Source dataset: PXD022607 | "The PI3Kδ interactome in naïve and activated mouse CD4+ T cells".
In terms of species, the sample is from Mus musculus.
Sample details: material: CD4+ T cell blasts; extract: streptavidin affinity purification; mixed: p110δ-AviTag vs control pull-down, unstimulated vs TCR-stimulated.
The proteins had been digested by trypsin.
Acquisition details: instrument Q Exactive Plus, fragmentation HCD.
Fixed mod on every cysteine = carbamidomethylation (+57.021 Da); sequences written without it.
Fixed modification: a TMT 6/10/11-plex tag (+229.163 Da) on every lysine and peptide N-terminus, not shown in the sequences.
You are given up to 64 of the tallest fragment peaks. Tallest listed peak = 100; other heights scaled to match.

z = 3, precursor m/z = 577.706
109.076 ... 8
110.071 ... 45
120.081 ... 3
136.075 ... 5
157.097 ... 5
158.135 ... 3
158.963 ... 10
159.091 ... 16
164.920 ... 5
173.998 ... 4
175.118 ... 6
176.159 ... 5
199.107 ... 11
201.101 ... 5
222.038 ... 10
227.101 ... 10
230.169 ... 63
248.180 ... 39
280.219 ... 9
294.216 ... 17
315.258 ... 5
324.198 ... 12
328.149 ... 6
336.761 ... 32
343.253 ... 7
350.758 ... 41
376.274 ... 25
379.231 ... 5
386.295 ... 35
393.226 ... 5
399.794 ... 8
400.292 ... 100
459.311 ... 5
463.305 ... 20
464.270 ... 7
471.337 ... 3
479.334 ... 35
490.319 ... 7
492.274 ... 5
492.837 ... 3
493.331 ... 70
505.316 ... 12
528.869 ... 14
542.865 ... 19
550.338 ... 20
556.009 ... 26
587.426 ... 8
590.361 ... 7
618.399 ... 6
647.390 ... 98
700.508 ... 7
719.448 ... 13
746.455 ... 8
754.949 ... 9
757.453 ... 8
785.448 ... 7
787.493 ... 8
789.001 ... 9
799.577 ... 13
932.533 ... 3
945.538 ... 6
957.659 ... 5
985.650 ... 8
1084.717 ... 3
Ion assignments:
376.27,y1
463.31,y2
550.34,y3
647.39,y4
324.20,y4²⁺
746.46,y5
932.53,y6
587.43,b1
294.22,b1²⁺
700.51,b2
350.76,b2²⁺
799.58,b3
400.29,b3²⁺
985.65,b4
493.33,b4²⁺
1084.72,b5
542.87,b5²⁺
957.66,a4
159.09,immonium W
230.17,tag ion
Top candidate: KLVWVPSSK
ID confidence: confident, 99%
Calculated mass: 1730.1063 Da | Matched intensity: 54% | Protein: Myosin-9 (Myh9, Q8VDD5)